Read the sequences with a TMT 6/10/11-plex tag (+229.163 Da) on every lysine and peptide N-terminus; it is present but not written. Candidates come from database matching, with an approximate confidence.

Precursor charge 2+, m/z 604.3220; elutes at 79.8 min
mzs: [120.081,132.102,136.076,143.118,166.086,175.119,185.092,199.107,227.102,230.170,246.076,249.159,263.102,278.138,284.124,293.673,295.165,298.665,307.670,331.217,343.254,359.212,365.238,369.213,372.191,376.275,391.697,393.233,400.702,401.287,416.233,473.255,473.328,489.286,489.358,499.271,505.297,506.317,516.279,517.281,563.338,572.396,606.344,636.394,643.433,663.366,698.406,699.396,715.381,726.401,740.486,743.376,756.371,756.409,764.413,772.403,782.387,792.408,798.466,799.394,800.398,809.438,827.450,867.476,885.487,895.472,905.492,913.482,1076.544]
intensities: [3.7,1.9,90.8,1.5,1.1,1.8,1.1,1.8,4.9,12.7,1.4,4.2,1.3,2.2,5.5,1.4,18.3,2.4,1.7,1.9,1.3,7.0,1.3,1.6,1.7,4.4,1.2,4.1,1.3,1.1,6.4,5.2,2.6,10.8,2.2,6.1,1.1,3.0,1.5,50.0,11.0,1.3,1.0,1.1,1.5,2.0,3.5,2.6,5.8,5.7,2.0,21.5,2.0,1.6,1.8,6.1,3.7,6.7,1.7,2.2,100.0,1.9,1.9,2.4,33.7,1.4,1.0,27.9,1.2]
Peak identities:
132.102	y1
136.076	imm. Y
199.107	internal TP
227.102	internal PE
230.170	tag ion
284.124	internal PEG
295.165	y2
331.217	a1
359.212	b1
416.233	b2
489.286	a3
499.271	b3-H2O
517.281	b3
715.381	a5
743.376	b5
772.403	a6
782.387	b6-H2O
792.408	y7
800.398	b6
885.487	a7
895.472	b7-H2O
913.482	b7
1076.544	b8
Call: EGTPEGLYL
ID confidence: 99%
Mods: only the fixed ones | Formula: C52[13C]4H87N10[15N]O18 | Calculated mass: 1206.6335 Da | Mass error: -3.4 ppm | Matched intensity: 80% | Source protein: 26S proteasome regulatory subunit 4 (Rpt2, P48601) | Position in protein: 431-439 | Taxon: Drosophila melanogaster | Stretches of unproven order: P4-E5

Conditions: Derived from Drosophila melanogaster. Conditions of this sample: run type: fraction series; strain: w1118; material: thorax (skeletal muscle), male; mixed conditions: age 1 week and 8 weeks; fraction: 1. The proteins underwent trypsin digestion. The spectra come from Orbitrap Fusion, and fragmentation was by HCD.